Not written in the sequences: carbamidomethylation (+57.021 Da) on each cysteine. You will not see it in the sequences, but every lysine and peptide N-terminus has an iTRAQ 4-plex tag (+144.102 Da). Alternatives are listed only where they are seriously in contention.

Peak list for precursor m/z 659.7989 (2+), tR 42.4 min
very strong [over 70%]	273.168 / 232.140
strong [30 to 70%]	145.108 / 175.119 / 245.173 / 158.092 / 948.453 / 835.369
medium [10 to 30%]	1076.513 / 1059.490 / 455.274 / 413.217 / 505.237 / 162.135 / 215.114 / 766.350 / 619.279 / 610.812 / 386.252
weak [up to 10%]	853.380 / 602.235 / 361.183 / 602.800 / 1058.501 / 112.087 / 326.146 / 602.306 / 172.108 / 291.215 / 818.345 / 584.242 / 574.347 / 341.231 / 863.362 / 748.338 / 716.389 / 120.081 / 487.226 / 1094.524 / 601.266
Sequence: QIS(ph)FNGSEGR (0.99)
PTMs: phosphorylation on S3
Calculated monoisotopic mass: 1317.5836 Da
Mass error: -0.3 ppm
Bonds covered: 8 of 9
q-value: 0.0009
Protein match: Chromodomain-helicase-DNA-binding protein 1 (CHD1, O14646)
Protein positions: 1079-1088
Precursor neutral mass: 1317.583 Da
Fragment ions: R-NH3 immonium (112.087), F immonium (120.081), cleaved tag (145.108), y1-NH3 (158.092), y1 (175.119), y2-NH3 (215.114), y2 (232.140), a1 (245.173), b1 (273.168), y3 (361.183), b2 (386.252), b3-H3PO4 (455.274), y5-H2O (487.226), y5 (505.237), y6-H2O (601.266), prec-H3PO4^2 (610.812), y6 (619.279), b5-H3PO4 (716.389), y7-H2O (748.338), y7 (766.350), y8-H3PO4 (835.369), b6-H2O (853.380), y9-H3PO4 (948.453)

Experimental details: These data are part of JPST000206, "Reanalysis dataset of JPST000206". Sample species: Homo sapiens. Quantitative phosphoproteomics comparing a metastatic clone of the colorectal cancer cell line HCT116 with its non-metastatic parent clone. Conditions of this sample: strain: HCT116; material: cells; extract: IMAC phosphopeptide enrichment; itraq mix: metastatic clone (116, 117) and non-metastatic parent clone (114, 115). The enzyme used for digestion was trypsin. Analysis was carried out on LTQ Orbitrap Velos.